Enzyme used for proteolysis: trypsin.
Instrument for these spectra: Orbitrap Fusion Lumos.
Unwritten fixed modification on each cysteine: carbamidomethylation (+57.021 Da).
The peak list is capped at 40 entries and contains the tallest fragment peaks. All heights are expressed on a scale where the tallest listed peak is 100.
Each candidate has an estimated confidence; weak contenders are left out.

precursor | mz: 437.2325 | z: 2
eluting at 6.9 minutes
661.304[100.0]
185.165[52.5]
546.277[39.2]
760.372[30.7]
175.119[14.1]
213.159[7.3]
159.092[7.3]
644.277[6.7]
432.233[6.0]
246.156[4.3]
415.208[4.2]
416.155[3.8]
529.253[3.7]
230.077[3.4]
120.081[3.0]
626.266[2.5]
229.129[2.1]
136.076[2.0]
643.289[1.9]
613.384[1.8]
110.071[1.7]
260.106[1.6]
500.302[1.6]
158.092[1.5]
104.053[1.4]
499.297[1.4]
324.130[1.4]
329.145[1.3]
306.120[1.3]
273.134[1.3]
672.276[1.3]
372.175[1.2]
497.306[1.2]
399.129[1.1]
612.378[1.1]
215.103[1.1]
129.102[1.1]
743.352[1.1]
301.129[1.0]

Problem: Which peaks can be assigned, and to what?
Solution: 175.12 = y1 +R, 246.16 = y2 +A, 432.23 = y3 +W, 546.28 = y4 +N, 661.30 = y5 +D, 760.37 = y6 +V, 213.16 = b2 +LV, 158.09 = y1-NH3, 229.13 = y2-NH3, 415.21 = y3-NH3, 529.25 = y4-NH3, 643.29 = y5-H2O, 644.28 = y5-NH3, 743.35 = y6-NH3, 372.18 = y6-NH3++, 185.17 = a2, 215.10 = int VD, 230.08 = int DN, 273.13 = int NW-CO, 301.13 = int NW, 329.15 = int VDN, 416.16 = int DNW, 159.09 = W immonium

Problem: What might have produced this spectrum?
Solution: LVDNWAR, 99%

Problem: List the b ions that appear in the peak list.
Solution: b2.